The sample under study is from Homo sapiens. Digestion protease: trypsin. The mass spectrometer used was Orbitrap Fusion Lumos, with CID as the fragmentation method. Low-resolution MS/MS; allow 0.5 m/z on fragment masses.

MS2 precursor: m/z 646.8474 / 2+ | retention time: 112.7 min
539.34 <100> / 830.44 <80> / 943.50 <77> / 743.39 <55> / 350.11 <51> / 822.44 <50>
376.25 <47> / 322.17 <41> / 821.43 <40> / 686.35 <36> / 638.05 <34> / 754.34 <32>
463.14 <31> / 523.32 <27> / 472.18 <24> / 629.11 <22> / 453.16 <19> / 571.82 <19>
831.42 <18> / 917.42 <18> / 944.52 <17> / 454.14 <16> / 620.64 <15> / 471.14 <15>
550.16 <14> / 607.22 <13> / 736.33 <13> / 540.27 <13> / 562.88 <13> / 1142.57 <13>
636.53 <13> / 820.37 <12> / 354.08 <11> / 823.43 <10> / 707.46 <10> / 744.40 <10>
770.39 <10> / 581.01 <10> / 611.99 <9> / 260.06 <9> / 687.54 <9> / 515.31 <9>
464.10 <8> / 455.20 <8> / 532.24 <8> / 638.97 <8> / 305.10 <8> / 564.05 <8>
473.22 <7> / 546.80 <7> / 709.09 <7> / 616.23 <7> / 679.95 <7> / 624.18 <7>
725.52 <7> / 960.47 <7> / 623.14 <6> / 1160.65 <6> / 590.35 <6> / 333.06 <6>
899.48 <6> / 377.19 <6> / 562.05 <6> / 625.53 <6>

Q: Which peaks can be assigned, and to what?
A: y1 +K[TMT6plex] 376.25, y2 +Y 539.34, y3 +F 686.35, y4 +G 743.39, y5 +S 830.44, y6 +L 943.50, y6++ 472.18, b2 +WY 350.11, b3 +L 463.14, b4 +S 550.16, b5 +G 607.22, b6 +F 754.34, b7 +Y 917.42, b2-NH3 333.06, b4-H2O 532.24, b6-H2O 736.33, b7-H2O 899.48, a2 322.17, precursor-H2O++ 638.05, y1 M+1 377.19, b3 M+1 464.10, y2 M+1 540.27, y3 M+1 687.54, y4 M+1 744.40, y5 M+1 831.42, y6 M+1 944.52

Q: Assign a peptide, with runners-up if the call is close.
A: WYLSGFYK[TMT6plex] - 0.99

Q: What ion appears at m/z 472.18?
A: The ion observed at m/z 472.18 is y6++. It represents the last 6 residues (LSGFYK), charge 2+.

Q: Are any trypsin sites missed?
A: The peptide contains none.

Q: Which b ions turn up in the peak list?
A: b2, b3, b4, b5, b6 and b7.